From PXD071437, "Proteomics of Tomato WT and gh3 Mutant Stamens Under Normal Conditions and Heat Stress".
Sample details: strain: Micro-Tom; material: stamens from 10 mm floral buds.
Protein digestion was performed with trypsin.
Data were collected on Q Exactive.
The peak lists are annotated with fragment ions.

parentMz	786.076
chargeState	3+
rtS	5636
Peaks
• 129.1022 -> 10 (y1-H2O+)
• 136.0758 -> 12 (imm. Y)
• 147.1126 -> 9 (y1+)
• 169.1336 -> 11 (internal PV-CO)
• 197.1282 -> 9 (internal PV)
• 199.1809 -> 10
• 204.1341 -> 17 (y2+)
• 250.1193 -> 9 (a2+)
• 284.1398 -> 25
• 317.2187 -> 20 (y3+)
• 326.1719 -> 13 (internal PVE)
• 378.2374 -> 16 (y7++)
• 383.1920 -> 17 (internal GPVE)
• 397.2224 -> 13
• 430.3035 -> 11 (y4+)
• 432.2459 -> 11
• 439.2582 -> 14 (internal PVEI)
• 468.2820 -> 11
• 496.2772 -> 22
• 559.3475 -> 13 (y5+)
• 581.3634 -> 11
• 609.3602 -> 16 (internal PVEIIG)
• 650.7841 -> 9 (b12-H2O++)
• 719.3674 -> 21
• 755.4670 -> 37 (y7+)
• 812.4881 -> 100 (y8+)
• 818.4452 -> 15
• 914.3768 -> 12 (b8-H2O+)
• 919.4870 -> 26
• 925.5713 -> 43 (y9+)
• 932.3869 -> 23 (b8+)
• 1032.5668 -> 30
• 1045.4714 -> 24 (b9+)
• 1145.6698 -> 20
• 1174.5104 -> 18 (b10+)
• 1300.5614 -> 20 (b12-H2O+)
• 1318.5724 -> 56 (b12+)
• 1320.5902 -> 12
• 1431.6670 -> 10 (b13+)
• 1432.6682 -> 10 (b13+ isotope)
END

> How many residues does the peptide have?
Number of residues: 22.

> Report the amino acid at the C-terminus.
It is lysine (K).

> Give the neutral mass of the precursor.
2355.206 Da, where the mass equals 3 times (m/z − 1.00728).

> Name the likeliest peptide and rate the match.
NYGPHFDTIESGILGPVEIIGK
Confidence: 99%

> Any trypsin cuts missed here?
None.

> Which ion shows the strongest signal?
The peak at m/z 812.4881 belongs to y8+, i.e. the last 8 residues (GPVEIIGK), charge 1+.